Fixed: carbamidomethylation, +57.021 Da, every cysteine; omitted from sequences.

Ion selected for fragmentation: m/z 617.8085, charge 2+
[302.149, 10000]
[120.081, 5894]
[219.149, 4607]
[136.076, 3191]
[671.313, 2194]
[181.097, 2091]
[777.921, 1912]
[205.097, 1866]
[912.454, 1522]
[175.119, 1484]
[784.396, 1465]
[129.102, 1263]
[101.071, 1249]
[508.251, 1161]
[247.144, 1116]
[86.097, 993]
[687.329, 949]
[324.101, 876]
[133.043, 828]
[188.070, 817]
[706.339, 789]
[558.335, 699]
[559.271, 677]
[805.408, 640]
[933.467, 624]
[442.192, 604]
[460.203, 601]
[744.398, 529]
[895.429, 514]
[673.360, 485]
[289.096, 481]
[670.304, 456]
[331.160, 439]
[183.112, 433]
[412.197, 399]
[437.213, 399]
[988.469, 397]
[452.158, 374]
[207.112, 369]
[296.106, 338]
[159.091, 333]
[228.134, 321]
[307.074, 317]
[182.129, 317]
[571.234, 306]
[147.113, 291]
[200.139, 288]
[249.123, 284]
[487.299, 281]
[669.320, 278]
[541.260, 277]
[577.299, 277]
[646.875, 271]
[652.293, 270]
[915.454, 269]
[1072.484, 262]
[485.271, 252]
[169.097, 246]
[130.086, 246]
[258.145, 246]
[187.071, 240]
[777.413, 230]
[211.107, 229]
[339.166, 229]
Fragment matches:
- y1, 205.097
- y2, 302.149
- y8, 988.469
- b2, 247.144
- b5, 577.299
- b6, 706.339
- b7, 805.408
- b8, 933.467
- y3-H2O, 412.197
- b8-H2O, 915.454
- a2, 219.149
- a7, 777.413
- internal KE, 258.145
- internal SDK, 331.160
- internal SDKE, 460.203
- internal KEVQ, 485.271
- Q immonium, 101.071
- F immonium, 120.081
- W immonium, 159.091
Top candidate: FVSDKEVQPW (99%)
Calculated mass: 1233.6030 Da; Precursor mass error: -0.4 ppm; Matched intensity: 49%; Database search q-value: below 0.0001; Protein match: carbonyl reductase (NADPH) (cbr1, A0A1L2DSA5); Precursor neutral mass: 1233.602 Da; Order not fixed by the main ion series: F1-V2, S3-K5
Another precursor seems to contribute: VQLRPTVRPASSFDPAADAQALR (4+), giving y1 175.119, b2 228.134, y4 487.299, y5 558.335, y6 673.360, y7 744.398

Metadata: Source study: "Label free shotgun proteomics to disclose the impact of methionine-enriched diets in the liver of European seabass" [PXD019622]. The sample comes from Dicentrarchus labrax. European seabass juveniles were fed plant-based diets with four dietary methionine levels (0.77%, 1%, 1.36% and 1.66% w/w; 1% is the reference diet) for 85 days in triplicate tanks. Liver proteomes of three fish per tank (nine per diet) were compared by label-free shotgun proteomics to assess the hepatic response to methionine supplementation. Sample details: material: liver; time: 85 days of feeding. The digesting enzyme was trypsin. Measured on Q Exactive.